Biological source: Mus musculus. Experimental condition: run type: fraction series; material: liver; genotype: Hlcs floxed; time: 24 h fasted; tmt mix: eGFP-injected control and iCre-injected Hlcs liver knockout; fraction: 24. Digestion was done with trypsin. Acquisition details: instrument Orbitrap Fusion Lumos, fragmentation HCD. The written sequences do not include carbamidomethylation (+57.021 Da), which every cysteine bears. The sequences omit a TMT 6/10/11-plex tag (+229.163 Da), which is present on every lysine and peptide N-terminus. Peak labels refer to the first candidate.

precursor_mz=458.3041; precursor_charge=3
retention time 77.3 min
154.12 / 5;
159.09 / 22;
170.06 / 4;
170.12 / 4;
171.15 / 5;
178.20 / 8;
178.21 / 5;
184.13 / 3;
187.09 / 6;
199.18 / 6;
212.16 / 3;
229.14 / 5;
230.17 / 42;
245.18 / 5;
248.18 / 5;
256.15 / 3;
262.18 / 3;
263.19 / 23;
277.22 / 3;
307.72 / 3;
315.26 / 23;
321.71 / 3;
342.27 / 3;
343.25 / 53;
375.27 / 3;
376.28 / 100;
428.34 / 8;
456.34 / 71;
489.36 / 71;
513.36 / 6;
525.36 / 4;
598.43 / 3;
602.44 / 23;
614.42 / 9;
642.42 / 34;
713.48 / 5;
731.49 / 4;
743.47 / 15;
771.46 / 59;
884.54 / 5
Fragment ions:
- 159.09: imm(W)
- 230.17: whole tag
- 245.18: y2(2+)
- 315.26: a1
- 343.25: b1
- 376.28: y1
- 428.34: a2
- 456.34: b2
- 489.36: y2
- 602.44: y3
- 614.42: a3
- 642.42: b3
- 713.48: y4-18
- 731.49: y4
- 743.47: a4
- 771.46: b4
- 884.54: b5
Ranked matches:
1. LIWEILK: 65%
2. IIWELIK: 35%
Precursor neutral mass: 1371.890 Da